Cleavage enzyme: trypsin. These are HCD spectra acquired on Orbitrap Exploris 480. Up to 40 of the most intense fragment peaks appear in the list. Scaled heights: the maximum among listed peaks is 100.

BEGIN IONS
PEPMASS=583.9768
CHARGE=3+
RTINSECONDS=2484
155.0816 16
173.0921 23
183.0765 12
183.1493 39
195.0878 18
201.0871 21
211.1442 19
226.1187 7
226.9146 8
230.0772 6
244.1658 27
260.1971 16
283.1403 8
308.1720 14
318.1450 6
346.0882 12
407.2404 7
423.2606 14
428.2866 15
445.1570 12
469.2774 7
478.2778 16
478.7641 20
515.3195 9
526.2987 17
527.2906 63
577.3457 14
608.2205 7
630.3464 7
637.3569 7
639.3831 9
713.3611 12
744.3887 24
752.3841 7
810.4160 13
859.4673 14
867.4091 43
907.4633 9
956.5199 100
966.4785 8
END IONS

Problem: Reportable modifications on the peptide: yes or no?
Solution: Modifications to report: none.

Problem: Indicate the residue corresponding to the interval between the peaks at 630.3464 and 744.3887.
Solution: Subtraction gives 114.0423, which matches the residue mass of asparagine (N) (114.0429).

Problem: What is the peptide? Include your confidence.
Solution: GHIVAVTGDGVNDSPALK (99%)

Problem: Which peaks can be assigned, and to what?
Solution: {"b2": 195.0878, "internal GDG": 230.0772, "y2": 260.1971, "b3": 308.1720, "b4": 407.2404, "y4": 428.2866, "b5": 478.2778, "y5": 515.3195, "b6": 577.3457, "y6": 630.3464, "y15-NH3++": 713.3611, "y7": 744.3887, "b10": 907.4633}

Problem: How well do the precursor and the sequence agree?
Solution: The error is +1.6 ppm, given a calculated m/z of 583.9758.

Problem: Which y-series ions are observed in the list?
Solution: y2, y4, y5, y6 and y7.